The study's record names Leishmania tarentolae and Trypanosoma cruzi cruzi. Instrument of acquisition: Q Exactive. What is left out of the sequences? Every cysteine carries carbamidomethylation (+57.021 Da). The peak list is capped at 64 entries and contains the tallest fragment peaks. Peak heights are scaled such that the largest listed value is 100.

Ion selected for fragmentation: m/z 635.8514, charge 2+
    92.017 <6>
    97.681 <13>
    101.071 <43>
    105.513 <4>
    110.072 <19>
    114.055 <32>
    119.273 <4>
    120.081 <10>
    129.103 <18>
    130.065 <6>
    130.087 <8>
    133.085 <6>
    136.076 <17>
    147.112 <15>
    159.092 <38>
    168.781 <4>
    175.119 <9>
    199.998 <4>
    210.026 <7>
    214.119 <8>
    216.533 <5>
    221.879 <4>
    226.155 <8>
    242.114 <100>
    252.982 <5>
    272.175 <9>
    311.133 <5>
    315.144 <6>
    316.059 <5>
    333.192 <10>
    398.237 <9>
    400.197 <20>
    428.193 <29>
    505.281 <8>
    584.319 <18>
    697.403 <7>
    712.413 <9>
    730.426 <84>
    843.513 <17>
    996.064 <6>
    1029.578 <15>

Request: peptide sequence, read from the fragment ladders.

The precursor appears at m/z 635.8514 with charge 2+; its neutral mass is 1269.688 Da.

The y series is read from the C-terminus and starts from water plus a proton (19.018):
y1 147.112: +128.094 = K
y2 333.192: +186.080 = W
y4 505.281: +172.089 = possibly A + T (order not shown)
y6 730.426: +225.145 = possibly K + P (order not shown)
y7 843.513: +113.087 = L/I
y8 1029.578: +186.065 = W
MH+ - last y ion: 241.12 = residues not identified by this step

b ladder (N-terminus first), start = proton (1.007):
b1 114.055: +113.048 = A with the terminal +42.01
b2 242.114: +128.059 = Q
b3 428.193: +186.079 = W

Together the steps give (ac)-AQWL{225.145}{172.089}WK, with each open stretch written as its mass. Mass does not tell L from I, so L stands for either.

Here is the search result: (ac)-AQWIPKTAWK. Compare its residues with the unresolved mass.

PK accounts for the 225.145 gap (calc. 225.148).
TA accounts for the 172.089 gap (calc. 172.085).
The whole peptide comes to 1269.687 Da, against 1269.688 measured.

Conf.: 99%
Assigned peaks: 147.112: y1; 333.192: y2; 505.281: y4; 730.426: y6; 843.513: y7; 1029.578: y8; 114.055: b1; 242.114: b2; 428.193: b3; 129.103: y1-H2O; 130.087: y1-NH3; 712.413: y6-H2O; 214.119: a2; 400.197: a3; 226.155: internal PK; 315.144: internal QW; 398.237: internal PKTA; 584.319: internal PKTAW; 101.071: imm. Q; 159.092: imm. W